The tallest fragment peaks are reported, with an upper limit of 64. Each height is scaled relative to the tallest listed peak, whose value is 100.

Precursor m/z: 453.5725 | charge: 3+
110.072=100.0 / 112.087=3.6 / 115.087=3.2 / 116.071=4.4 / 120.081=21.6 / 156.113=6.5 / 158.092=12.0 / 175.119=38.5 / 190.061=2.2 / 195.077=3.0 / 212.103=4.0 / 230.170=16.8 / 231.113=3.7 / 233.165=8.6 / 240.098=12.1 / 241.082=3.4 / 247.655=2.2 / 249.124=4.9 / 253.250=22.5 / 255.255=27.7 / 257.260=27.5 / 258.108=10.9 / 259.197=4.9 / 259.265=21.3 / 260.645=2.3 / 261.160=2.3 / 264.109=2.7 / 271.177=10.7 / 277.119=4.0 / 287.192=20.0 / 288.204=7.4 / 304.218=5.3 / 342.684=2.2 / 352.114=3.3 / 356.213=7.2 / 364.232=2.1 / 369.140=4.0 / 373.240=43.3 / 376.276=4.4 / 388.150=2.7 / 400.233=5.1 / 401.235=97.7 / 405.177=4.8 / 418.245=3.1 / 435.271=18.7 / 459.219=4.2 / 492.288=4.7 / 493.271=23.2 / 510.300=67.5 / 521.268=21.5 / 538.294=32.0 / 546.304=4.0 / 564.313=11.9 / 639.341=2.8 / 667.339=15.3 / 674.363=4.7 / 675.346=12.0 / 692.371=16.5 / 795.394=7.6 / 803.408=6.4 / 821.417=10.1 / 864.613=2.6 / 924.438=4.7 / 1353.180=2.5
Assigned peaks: y1 +R = 175.119, y2 +L = 288.204, y3 +F = 435.271, y4 +E = 564.313, y5 +Q = 692.371, y6 +E = 821.417, b1 +[TMT6plex]-G = 287.192, b2 +N = 401.235, b3 +H = 538.294, b4 +E = 667.339, b5 +Q = 795.394, b6 +E = 924.438, y1-NH3 = 158.092, y2-NH3 = 271.177, y3-NH3 = 418.245, y4-H2O = 546.304, y5-H2O = 674.363, y5-NH3 = 675.346, y6-H2O = 803.408, b3-NH3 = 521.268, b3-H2O++ = 260.645, a1 = 259.197, a2 = 373.240, a3 = 510.300, a4 = 639.341, internal FL-CO = 233.165, internal EQ-H2O = 240.098, internal EF-CO = 249.124, internal EQ = 258.108, internal FL = 261.160, internal EF = 277.119, internal QEF = 405.177, Imm-H = 110.072, Imm-R-NH3 = 112.087, Imm-F = 120.081, intact tag = 230.170
Candidates:
  [TMT6plex]-GNHEQEFLR - 0.99
Modifications: a TMT 6/10/11-plex tag on the N-terminus
Molecular formula: C56[13C]4H92N17[15N]O18
Calculated mass: 1357.6942 Da
Explained intensity: 76%
Backbone bonds with an ion: 8 of 8
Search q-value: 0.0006
Specificity: one end was not made by the enzyme

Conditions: The sample comes from Lathyrus oleraceus subsp. oleraceus. Experimental condition: material: seed protein isolate. Cleavage enzyme: trypsin. Recorded on Q Exactive.